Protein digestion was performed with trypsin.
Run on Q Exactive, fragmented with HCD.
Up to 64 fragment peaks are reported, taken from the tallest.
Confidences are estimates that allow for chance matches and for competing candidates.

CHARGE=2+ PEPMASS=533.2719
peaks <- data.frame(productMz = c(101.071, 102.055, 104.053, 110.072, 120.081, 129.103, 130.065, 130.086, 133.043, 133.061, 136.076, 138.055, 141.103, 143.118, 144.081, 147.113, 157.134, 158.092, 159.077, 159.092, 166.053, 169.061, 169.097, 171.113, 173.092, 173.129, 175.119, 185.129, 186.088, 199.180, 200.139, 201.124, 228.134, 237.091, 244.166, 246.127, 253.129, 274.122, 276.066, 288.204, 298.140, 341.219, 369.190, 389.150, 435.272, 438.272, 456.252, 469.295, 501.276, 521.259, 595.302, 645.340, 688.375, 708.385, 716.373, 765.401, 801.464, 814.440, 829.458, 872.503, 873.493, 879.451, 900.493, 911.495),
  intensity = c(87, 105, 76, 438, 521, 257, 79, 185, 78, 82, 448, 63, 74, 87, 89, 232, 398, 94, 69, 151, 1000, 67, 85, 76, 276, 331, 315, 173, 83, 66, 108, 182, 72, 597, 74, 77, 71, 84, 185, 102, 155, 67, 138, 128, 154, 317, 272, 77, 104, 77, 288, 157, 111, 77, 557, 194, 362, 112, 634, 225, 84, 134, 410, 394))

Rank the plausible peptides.
1. RPDLYALAM(ox), very high, 98%

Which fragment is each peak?
| m/z | ion |
|---|---|
| 166.053 | y1 +M(ox) |
| 237.091 | y2 +A |
| 369.190 | b3 +RPD |
| 645.340 | b5 +LY |
| 716.373 | b6 +A |
| 829.458 | b7 +L |
| 900.493 | b8 +A |
| 102.055 | y1-CH4SO |
| 173.092 | y2-CH4SO |
| 688.375 | a6 |
| 801.464 | a7 |
| 872.503 | a8 |
| 501.276 | precursor-CH4SO^2 |
| 104.053 | M immonium |
| 136.076 | Y immonium |

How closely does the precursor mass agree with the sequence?
A theoretical m/z of 533.2735 puts the error at -3.0 ppm.

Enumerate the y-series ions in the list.
y1 and y2.

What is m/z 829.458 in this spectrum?
The peak at m/z 829.458 belongs to b7, i.e. the first 7 residues (RPDLYAL), charge 1+.